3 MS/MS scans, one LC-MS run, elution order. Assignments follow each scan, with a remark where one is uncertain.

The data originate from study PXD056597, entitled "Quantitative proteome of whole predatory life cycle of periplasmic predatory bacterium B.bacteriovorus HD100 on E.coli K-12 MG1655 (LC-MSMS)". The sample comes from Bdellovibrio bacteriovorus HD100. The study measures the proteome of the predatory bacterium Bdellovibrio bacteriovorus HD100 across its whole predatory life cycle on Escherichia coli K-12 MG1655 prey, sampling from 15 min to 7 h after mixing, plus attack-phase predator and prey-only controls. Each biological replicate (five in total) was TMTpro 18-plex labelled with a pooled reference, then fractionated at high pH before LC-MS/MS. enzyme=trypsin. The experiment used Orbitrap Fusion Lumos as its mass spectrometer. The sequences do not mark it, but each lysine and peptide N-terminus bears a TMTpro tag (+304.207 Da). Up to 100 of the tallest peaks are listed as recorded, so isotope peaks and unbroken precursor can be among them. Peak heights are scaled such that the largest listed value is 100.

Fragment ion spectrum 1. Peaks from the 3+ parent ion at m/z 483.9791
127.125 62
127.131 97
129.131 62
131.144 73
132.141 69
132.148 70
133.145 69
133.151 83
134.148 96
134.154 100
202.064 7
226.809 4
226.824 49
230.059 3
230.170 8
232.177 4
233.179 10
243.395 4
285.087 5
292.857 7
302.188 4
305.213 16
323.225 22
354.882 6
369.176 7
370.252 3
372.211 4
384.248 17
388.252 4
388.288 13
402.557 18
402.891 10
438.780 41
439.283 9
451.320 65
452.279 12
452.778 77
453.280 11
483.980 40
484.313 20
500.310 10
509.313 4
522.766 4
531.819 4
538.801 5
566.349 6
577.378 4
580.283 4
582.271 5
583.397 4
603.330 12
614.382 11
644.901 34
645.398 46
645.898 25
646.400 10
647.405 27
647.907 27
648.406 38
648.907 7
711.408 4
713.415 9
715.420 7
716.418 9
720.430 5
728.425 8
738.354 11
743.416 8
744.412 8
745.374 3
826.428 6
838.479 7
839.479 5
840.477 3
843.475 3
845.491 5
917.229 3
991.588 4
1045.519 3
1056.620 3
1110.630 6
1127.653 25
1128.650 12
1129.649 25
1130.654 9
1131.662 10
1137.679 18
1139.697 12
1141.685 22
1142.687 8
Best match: no confident match

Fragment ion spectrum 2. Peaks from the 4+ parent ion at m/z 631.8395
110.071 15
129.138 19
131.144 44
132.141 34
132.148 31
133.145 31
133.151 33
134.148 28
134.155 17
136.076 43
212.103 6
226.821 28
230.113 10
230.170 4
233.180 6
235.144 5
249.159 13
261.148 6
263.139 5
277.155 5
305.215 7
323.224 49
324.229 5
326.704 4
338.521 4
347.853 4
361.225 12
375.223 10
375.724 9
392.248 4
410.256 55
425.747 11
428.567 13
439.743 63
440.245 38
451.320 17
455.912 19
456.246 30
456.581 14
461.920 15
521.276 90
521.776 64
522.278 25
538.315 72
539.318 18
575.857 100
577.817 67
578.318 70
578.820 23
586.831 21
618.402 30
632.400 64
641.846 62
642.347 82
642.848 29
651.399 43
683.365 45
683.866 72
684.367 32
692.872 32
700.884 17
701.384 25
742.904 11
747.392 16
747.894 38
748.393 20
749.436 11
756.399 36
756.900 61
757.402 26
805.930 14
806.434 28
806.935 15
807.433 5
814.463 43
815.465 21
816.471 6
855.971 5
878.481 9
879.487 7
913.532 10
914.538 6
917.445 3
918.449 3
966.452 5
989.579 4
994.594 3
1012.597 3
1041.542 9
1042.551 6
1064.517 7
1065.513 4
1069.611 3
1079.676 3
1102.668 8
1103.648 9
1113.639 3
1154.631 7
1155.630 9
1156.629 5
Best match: no reliable match

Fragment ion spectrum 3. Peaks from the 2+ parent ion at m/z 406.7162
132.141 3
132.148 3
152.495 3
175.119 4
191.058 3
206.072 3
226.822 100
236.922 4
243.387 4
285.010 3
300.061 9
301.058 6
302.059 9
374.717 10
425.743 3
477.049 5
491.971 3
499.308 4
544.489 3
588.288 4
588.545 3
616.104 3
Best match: no reliable match